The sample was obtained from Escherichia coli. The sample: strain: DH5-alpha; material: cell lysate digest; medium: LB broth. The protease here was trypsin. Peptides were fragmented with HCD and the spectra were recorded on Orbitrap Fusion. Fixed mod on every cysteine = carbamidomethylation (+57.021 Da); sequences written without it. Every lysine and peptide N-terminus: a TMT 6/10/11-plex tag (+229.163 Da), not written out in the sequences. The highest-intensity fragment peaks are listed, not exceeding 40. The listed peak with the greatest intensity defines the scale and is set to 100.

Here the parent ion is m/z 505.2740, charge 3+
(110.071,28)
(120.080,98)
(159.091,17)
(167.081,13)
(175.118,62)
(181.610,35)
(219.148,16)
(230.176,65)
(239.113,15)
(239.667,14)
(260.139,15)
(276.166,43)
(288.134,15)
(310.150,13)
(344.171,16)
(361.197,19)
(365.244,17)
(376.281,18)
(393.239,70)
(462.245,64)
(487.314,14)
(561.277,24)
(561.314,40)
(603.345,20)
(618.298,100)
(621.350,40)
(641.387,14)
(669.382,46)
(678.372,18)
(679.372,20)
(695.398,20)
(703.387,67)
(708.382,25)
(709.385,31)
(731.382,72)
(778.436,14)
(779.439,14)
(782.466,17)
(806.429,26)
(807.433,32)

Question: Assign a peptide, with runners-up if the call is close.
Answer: YIDGQFVTWR (99%)

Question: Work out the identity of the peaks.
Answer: imm F 120.080, imm W 159.091, y1 175.118, int(TW-CO) 260.139, int(TW) 288.134, y2-NH3 344.171, y2 361.197, y3 462.245, y4 561.314, b3 621.350, b4 678.372, y5 708.382, b5 806.429